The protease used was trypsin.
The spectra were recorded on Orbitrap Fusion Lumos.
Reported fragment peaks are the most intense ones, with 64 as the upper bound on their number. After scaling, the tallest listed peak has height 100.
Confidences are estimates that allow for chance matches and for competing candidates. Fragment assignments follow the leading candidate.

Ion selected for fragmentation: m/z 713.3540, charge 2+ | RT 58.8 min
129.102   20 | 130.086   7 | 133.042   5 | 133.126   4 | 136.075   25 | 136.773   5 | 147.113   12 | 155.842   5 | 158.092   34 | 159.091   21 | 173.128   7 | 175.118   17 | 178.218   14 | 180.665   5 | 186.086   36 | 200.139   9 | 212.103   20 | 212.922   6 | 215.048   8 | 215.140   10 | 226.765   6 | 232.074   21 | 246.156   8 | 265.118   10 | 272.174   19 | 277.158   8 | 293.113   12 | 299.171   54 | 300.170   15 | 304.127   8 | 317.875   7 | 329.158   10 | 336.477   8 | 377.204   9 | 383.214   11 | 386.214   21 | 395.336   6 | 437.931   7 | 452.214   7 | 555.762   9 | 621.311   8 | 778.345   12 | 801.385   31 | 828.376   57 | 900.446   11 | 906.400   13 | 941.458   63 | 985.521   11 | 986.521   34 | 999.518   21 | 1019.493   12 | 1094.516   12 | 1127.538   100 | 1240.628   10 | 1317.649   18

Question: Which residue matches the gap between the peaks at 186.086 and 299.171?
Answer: The peaks are 113.085 apart, matching leucine or isoleucine (L/I) with residue mass 113.084.

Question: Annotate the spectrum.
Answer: 175.12 y1, 246.16 y2, 383.21 y3, 828.38 y7, 941.46 y8, 1127.54 y9, 1240.63 y10, 186.09 b2, 299.17 b3, 555.76 y9-NH3^2, 158.09 a2, 272.17 int IW-CO, 300.17 int IW, 133.04 immonium C(cam), 159.09 immonium W

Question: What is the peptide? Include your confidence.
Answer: NAIWIDC(+57.02)GIHAR (confidence 99%)
Likely co-fragmented peptide: EYLLQYNDPNR (2+, m/z 712.84): 293.11 b2, 386.21 y3, 778.35 y6, 906.40 y7, 1019.49 y8